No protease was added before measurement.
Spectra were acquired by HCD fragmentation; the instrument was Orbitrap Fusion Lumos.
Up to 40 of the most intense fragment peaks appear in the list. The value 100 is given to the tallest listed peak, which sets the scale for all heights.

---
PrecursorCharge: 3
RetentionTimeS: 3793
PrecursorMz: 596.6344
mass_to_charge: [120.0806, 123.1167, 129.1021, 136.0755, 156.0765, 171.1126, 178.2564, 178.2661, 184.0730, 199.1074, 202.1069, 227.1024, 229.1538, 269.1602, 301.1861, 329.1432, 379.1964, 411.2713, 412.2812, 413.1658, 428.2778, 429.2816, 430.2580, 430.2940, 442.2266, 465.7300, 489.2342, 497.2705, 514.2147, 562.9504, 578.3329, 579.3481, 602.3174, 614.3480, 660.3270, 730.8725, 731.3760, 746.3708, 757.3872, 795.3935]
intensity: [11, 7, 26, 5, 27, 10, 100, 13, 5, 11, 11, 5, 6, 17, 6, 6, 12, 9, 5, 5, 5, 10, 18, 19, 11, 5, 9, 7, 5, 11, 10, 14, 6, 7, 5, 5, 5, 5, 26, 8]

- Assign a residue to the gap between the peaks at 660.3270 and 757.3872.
  With a residue mass of 97.0528, proline (P) matches the gap of 97.0602.

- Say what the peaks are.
  156.0765 = y1+ +H; 269.1602 = y2+ +I; 497.2705 = y4+ +LD; 660.3270 = y5+ +Y; 757.3872 = y6+ +P; 379.1964 = y6++; 730.8725 = y12++; 795.3935 = y13++ +E; 562.9504 = y14+++ +P; 199.1074 = b2+ +TP; 514.2147 = b5+ +EGE; 171.1126 = a2+; 413.1658 = int(PEGE); 489.2342 = int(PYLD); 602.3174 = int(PYLDI); 120.0806 = imm. F; 136.0755 = imm. Y; 731.3760 = y12++ isotope

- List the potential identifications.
  TPEGEIFKEPYLDIH (secure)